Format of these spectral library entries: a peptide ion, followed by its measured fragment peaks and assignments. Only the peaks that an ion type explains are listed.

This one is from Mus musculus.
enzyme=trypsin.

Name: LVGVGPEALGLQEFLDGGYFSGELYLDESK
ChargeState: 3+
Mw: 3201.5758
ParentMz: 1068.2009
productMz: [101.071, 120.081, 129.102, 136.076, 147.112, 171.113, 185.164, 201.123, 213.160, 229.118, 230.078, 233.164, 234.145, 235.107, 242.149, 258.108, 261.159, 270.180, 284.123, 298.139, 299.171, 300.154, 341.254, 345.175, 355.161, 363.187, 369.248, 428.214, 478.213, 591.297, 723.405, 754.361, 836.491, 867.440, 875.487, 893.517, 996.488, 1006.590, 1007.592, 1053.514, 1140.544, 1263.698, 1269.609, 1287.614, 1410.751, 1450.681, 1564.701, 1679.735]
y: [9, 100, 22, 70, 15, 7, 14, 9, 13, 10, 6, 6, 30, 9, 7, 15, 8, 16, 8, 8, 7, 6, 10, 12, 7, 10, 9, 9, 40, 37, 13, 43, 25, 22, 8, 16, 6, 9, 10, 43, 51, 22, 8, 39, 10, 10, 10, 11]
label: ["immonium Q", "immonium F", "y1-H2O", "immonium Y", "y1", "int(LG)", "a2", "int(LD-CO)", "b2", "int(LD)", "int(DGG)", "int(FL-CO)", "y2", "int(FS)", "int(LQ)", "int(QE)", "int(FL)", "b3", "int(GPE)", "int(PEA)", "int(GLQ)", "int(GEL)", "a4", "y3-H2O", "int(GPEA)", "y3", "b4", "int(GLQE)", "y4", "y5", "b8", "y6", "b9", "y7", "b10-H2O", "b10", "y8", "b11", "b11 isotope", "y9", "y10", "b13", "y11-H2O", "y11", "b14", "y12", "y14", "y15"]
How sure: very strong, 99%

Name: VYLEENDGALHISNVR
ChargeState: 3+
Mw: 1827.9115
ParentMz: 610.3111
productMz: [101.071, 102.055, 110.071, 129.066, 136.076, 158.092, 175.119, 215.139, 223.154, 226.082, 231.097, 235.144, 241.082, 243.133, 244.093, 249.159, 251.149, 259.093, 263.139, 274.186, 277.155, 355.124, 363.206, 372.176, 373.136, 376.223, 388.231, 406.198, 419.748, 455.264, 475.262, 483.777, 541.290, 588.344, 589.798, 598.310, 653.828, 654.327, 662.834, 708.375, 718.348, 725.404, 727.353, 774.891, 775.388, 783.895, 838.489, 865.426, 909.526, 966.546, 1063.561, 1064.554, 1081.570, 1195.615, 1324.660]
y: [4, 4, 11, 4, 100, 2, 13, 17, 2, 3, 3, 84, 5, 17, 4, 17, 4, 3, 49, 3, 8, 4, 11, 5, 3, 5, 4, 3, 4, 3, 35, 24, 18, 31, 7, 16, 13, 14, 11, 2, 14, 41, 17, 2, 6, 12, 14, 3, 7, 16, 2, 3, 16, 7, 4]
label: ["int(GA-CO)", "immonium E", "immonium H", "int(GA)", "immonium Y", "y1-NH3", "y1", "int(LE-CO)", "int(LH-CO)", "int(EN-H2O)", "int(EE-CO)", "a2", "int(EE-H2O)", "int(LE)", "int(EN)", "int(YL-CO)", "int(LH)", "int(EE)", "b2", "y2", "int(YL)", "int(EEN-H2O)", "y6^2", "int(LEE)", "int(EEN)", "b3", "y3", "int(YLE)", "y7^2", "y8^2", "y4", "y9^2", "y10^2", "y5", "y11-NH3^2", "y11^2", "y12-H2O^2", "y12-H2O^2 isotope", "y12^2", "y6-NH3", "y13-H2O^2", "y6", "y13^2", "y14-H2O^2", "y14-NH3^2", "y14^2", "y7", "y15^2", "y8", "y9", "y10-H2O", "y10-NH3", "y10", "y11", "y12"]
How sure: very strong, 99%

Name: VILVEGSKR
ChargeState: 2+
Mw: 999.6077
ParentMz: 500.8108
productMz: [102.055, 112.087, 158.092, 175.119, 185.165, 199.180, 213.160, 227.174, 326.243, 338.189, 394.734, 447.267, 451.275, 576.309, 675.378, 788.460]
y: [7, 5, 6, 49, 100, 6, 62, 7, 17, 7, 17, 23, 9, 47, 54, 96]
label: ["immonium E", "immonium R-NH3", "y1-NH3", "y1", "a2", "int(IL-CO)", "b2", "int(IL)", "b3", "y6^2", "y7^2", "y4", "y8^2", "y5", "y6", "y7"]
How sure: very strong, 99%

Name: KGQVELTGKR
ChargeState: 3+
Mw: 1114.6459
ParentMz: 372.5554
productMz: [101.071, 102.055, 112.087, 158.092, 175.119, 186.123, 231.145, 297.154, 314.181, 342.224, 360.235, 366.881, 396.224, 413.251, 461.284, 525.268, 542.290, 574.370, 655.377, 685.396, 703.405, 802.473]
y: [25, 54, 19, 31, 99, 13, 14, 21, 12, 14, 65, 27, 19, 26, 100, 15, 38, 41, 11, 14, 22, 12]
label: ["immonium Q", "immonium E", "immonium R-NH3", "y1-NH3", "y1", "b2", "y4^2", "b3-NH3", "b3", "y3-H2O", "y3", "parent-NH3^3", "b4-NH3", "b4", "y4", "b5-NH3", "b5", "y5", "b6", "y6-H2O", "y6", "y7"]
How sure: very strong, 99%